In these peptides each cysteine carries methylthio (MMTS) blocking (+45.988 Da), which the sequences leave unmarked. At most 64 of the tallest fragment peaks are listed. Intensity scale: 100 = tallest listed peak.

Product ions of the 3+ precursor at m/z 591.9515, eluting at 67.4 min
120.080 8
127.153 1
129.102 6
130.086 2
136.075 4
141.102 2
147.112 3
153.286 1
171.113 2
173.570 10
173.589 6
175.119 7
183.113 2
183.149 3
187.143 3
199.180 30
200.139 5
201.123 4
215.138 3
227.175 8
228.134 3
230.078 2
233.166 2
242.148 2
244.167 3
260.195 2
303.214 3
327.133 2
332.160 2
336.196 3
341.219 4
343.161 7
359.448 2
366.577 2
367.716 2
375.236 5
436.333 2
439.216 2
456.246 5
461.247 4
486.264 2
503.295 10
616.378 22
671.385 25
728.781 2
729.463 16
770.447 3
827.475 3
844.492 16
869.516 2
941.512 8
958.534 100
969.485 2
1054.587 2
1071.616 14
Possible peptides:
- NICPNDMAVVPITANR (strong, 90%)
Modifications: only the fixed ones
Chemical formula: C73H124N22O23S3
Monoisotopic mass: 1772.8372 Da
Matched intensity: 13%
Bonds covered: 6 of 15
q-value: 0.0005
From protein: Prolactin-inducible protein homolog (Pip, P02816)
Residues the ladder does not order: N1-I2, C3-A8, P11-I12, T13-N15
Ions assigned:
120.080 8 n/a
127.153 1 n/a
129.102 6 n/a
130.086 2 n/a
136.075 4 n/a
141.102 2 n/a
147.112 3 n/a
153.286 1 n/a
171.113 2 n/a
173.570 10 n/a
173.589 6 n/a
175.119 7 y1
183.113 2 n/a
183.149 3 n/a
187.143 3 n/a
199.180 30 n/a
200.139 5 a2
201.123 4 n/a
215.138 3 n/a
227.175 8 n/a
228.134 3 b2
230.078 2 n/a
233.166 2 n/a
242.148 2 n/a
244.167 3 n/a
260.195 2 n/a
303.214 3 n/a
327.133 2 n/a
332.160 2 n/a
336.196 3 y6++
341.219 4 n/a
343.161 7 n/a
359.448 2 n/a
366.577 2 n/a
367.716 2 n/a
375.236 5 n/a
436.333 2 n/a
439.216 2 n/a
456.246 5 n/a
461.247 4 y4
486.264 2 n/a
503.295 10 n/a
616.378 22 n/a
671.385 25 y6
728.781 2 n/a
729.463 16 n/a
770.447 3 y7
827.475 3 n/a
844.492 16 n/a
869.516 2 y8
941.512 8 n/a
958.534 100 n/a
969.485 2 n/a
1054.587 2 n/a
1071.616 14 n/a
Probably mixed in: IINDLLQSLR (2+), giving 227.175 [b2]; 341.219 [b3]; 375.236 [y3]; 456.246 [b4]; 503.295 [y4]; 616.378 [y5]; 729.463 [y6]; 844.492 [y7]; 958.534 [y8]; 1071.616 [y9]

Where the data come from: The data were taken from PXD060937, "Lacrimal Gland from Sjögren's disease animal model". The sample derives from Mus musculus. The sample: material: lacrimal gland; strain: BALB/c; health: healthy control; time: 38 weeks of age; extract: urea lysate, S-Trap tryptic digest. Protein digestion was performed with trypsin. Spectra were recorded on Orbitrap Fusion ETD using HCD fragmentation.